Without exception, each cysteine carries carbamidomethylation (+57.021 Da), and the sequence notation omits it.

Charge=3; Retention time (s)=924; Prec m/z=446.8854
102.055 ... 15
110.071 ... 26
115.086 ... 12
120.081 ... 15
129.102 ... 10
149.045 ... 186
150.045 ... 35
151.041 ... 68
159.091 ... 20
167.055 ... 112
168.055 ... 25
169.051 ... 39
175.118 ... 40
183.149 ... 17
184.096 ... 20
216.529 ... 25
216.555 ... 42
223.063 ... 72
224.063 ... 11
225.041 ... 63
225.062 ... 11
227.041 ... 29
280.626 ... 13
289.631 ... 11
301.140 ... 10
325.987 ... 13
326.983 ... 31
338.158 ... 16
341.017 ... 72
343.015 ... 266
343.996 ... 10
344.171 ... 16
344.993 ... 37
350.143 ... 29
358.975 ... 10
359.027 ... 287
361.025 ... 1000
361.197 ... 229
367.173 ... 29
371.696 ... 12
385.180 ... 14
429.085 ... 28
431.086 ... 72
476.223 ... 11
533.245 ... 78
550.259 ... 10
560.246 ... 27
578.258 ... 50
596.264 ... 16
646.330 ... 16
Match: ETHK[+100.0160]PLGDWR
Est. probability: 99%
Modifications: succinylation on K4; Theoretical neutral mass: 1337.6364 Da; Precursor error: -1.5 ppm; Share of listed intensity explained: 17%; Cleavages seen: 6 of 9; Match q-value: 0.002; Protein's organism: Mus musculus
Marked peaks: 361.197 = y2, 533.245 = y4, 578.258 = b4-H2O, 175.118 = y1, 350.143 = b3-H2O, 110.071 = imm. H, 159.091 = imm. W, 646.330 = y5, 596.264 = b4, 338.158 = b5-H2O²⁺, 344.171 = y2-NH3, 102.055 = a1, 289.631 = b4-H2O²⁺, 476.223 = y3

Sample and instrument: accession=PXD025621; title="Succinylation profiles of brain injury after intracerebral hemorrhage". The sample was sourced from Mus musculus. Conditions of this sample: strain: C57BL/6; material: brain tissue; treatment: sham (saline injection); time: 3 days after surgery; extract: succinyllysine-enriched peptides. Enzyme: trypsin. Run on Q Exactive HF, fragmented with HCD.